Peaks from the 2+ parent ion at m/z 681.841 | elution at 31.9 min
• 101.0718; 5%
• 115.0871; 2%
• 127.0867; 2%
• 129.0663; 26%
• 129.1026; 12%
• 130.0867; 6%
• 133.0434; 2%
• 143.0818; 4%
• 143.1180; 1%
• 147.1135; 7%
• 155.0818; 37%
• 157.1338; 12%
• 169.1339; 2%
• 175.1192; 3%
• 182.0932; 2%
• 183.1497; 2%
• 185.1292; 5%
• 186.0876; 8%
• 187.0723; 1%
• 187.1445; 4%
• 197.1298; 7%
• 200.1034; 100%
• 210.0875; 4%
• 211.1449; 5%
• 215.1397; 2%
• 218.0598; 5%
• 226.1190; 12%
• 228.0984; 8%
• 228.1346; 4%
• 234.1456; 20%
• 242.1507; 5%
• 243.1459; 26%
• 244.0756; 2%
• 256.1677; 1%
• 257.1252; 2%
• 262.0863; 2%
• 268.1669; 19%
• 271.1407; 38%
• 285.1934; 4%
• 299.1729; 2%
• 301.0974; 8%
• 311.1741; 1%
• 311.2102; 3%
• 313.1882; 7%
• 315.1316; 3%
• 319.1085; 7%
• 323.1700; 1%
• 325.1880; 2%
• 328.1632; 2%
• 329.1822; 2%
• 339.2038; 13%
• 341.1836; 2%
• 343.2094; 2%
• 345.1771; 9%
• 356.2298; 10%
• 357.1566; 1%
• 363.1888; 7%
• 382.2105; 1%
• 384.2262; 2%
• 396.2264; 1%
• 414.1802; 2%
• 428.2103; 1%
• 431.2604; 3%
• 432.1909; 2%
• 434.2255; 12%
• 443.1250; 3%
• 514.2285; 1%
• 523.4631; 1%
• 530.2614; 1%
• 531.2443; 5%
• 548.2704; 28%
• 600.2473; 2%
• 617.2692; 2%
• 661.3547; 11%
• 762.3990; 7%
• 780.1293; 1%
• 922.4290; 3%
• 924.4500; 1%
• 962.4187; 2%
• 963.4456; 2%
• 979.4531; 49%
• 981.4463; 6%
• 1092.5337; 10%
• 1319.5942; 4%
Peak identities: 147.11 [y1], 234.15 [y2], 363.19 [y3], 434.23 [y4], 548.27 [y5], 661.35 [y6], 762.40 [y7], 922.43 [y8], 979.45 [y9], 1092.53 [y10], 129.07 [b2], 200.10 [b3], 271.14 [b4], 384.23 [b5], 129.10 [y1-H2O], 130.09 [y1-NH3], 345.18 [y3-H2O], 530.26 [y5-H2O], 531.24 [y5-NH3], 962.42 [y9-NH3], 182.09 [b3-H2O], 101.07 [a2], 243.15 [a4], 356.23 [a5], 115.09 [internal AA-CO], 143.08 [internal AA], 157.13 [internal AL-CO], 185.13 [internal AL], 186.09 [internal NA], 187.14 [internal TI-CO], 197.13 [internal TI-H2O], 215.14 [internal TI], 218.06 [internal GC[Carbamidomethyl]], 228.13 [internal IN], 242.15 [internal ALG], 244.08 [internal C[Carbamidomethyl]T-H2O], 256.17 [internal AAL], 262.09 [internal C[Carbamidomethyl]T], 299.17 [internal INA], 301.10 [internal GC[Carbamidomethyl]T-H2O], 311.17 [internal TIN-H2O], 313.19 [internal GAAL], 315.13 [internal NAE], 319.11 [internal GC[Carbamidomethyl]T], 329.18 [internal TIN], 432.19 [internal LGC[Carbamidomethyl]T], 133.04 [immonium C(cam)]
Proposed sequence: AGAALGC[Carbamidomethyl]TINAESK, probability 99%
Modified residues: carbamidomethylation on C7 | Intensity explained: 75% | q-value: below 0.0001 | From protein: Aspartyl/glutamyl-tRNA(Asn/Gln) amidotransferase subunit B (gatB, A0A0B7GYJ2) | Position in protein: 69-82 | Observed mass: 1361.667 Da

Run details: Sample conditions: material: cell pellet. Protease for the digest: trypsin. Data were collected on Q Exactive.